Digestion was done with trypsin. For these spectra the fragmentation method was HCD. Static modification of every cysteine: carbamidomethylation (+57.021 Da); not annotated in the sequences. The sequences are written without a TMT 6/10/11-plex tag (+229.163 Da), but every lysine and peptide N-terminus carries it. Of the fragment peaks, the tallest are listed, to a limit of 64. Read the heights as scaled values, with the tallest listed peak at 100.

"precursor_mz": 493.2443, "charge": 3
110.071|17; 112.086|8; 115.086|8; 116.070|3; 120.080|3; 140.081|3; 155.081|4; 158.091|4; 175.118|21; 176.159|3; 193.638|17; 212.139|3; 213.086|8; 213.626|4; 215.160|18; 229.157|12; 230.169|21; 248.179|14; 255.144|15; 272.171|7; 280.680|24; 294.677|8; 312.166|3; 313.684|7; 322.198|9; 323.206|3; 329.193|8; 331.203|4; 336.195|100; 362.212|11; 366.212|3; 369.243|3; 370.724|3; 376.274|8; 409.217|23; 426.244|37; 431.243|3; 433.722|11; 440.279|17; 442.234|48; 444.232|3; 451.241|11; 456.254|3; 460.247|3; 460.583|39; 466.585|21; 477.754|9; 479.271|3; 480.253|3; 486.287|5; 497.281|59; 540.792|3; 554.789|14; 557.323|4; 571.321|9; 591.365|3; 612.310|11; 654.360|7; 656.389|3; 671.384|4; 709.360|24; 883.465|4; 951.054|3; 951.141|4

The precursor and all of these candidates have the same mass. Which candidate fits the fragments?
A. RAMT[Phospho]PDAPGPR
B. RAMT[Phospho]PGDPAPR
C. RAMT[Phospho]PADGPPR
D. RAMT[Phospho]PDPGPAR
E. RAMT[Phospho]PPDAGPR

Option: A; peptide: RAMT[Phospho]PDAPGPR. b and y ions matched to peaks: 11 for A, 7 for B, 9 for C, 7 for D and 8 for E.

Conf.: 0.99
Peak identities: 112.086 -> imm. R-NH3, 155.081 -> int PG, 158.091 -> y1-NH3+, 175.118 -> y1+, 193.638 -> b1++, 213.086 -> int PD, 213.626 -> y4++, 229.157 -> b2++, 230.169 -> intact tag, 255.144 -> y2-NH3+, 272.171 -> y2+, 294.677 -> b3++, 312.166 -> y3-NH3+, 329.193 -> y3+, 336.195 -> b4-H3PO4++, 409.217 -> y4-NH3+, 426.244 -> y4+, 440.279 -> b2-NH3+, 442.234 -> b6-H3PO4++, 460.583 -> precursor-H3PO4+++, 477.754 -> b7-H3PO4++, 480.253 -> y5-NH3+, 497.281 -> y5+, 554.789 -> b9-H3PO4++, 571.321 -> b3-NH3+, 612.310 -> y6+, 671.384 -> b4-H3PO4+, 709.360 -> y7+, 883.465 -> b6-H3PO4+